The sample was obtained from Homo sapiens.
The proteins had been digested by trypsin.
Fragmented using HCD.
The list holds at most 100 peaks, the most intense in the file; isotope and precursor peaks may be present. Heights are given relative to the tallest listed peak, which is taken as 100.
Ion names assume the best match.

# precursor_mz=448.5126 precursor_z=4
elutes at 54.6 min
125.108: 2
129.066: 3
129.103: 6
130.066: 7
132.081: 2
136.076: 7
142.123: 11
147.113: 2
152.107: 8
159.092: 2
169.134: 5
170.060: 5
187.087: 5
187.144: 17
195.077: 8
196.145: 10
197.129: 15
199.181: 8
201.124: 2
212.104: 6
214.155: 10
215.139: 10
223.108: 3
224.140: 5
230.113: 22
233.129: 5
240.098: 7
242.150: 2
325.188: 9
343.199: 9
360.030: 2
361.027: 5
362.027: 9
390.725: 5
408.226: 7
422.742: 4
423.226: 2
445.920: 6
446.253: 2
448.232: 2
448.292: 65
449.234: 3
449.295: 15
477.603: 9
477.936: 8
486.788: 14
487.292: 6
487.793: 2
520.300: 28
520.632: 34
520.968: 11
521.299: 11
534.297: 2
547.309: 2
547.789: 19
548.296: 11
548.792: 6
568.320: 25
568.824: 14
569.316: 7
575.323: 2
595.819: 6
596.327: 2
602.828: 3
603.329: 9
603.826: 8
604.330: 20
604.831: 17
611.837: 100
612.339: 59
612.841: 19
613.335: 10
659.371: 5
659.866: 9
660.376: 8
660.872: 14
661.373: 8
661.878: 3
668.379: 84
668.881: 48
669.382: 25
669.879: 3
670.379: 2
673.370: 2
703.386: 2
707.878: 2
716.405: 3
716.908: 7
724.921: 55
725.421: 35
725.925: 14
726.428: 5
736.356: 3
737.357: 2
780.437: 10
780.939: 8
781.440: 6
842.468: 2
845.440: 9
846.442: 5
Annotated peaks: y1+ +K 147.113, y5+ 575.323, y6+ +Q 703.386, y8++ +LR 486.788, y9++ +Y 568.320, y10++ +S 611.837, y10+++ 408.226, y11++ +L 668.379, y11+++ 445.920, y12++ +I 724.921, b2+ +LT 215.139, b3+ +Q 343.199, y1-H2O+ 129.103, y7-NH3+ 842.468, y10-H2O++ 602.828, y10-NH3++ 603.329, y11-H2O++ 659.371, y11-NH3++ 659.866, y12-NH3++ 716.405, y13-NH3++ 780.437, b2-H2O+ 197.129, b3-H2O+ 325.188, a2+ 187.144, int LS 201.124, int TQ-H2O 212.104, int QI-CO 214.155, int TQ 230.113, int QI 242.150, imm Y 136.076, y11+++ isotope 446.253, y8++ isotope 487.292, y8++ 2nd isotope 487.793, y9++ isotope 568.824, y10-NH3++ isotope 603.826, y10++ isotope 612.339, y10++ 2nd isotope 612.841, y11++ isotope 668.881, y11++ 2nd isotope 669.382, y11++ 3rd isotope 669.879, y12++ isotope 725.421, y12++ 2nd isotope 725.925, y12++ 3rd isotope 726.428, y13-NH3++ isotope 780.939, y13-NH3++ 2nd isotope 781.440
Assignment: LTQILSYLRQGTRNK
Chance of being right: 0.99
Modified residues: none
Error: +2.8 ppm
Protein: Protein Red (IK, Q13123)
Location: 282-296
Species: Homo sapiens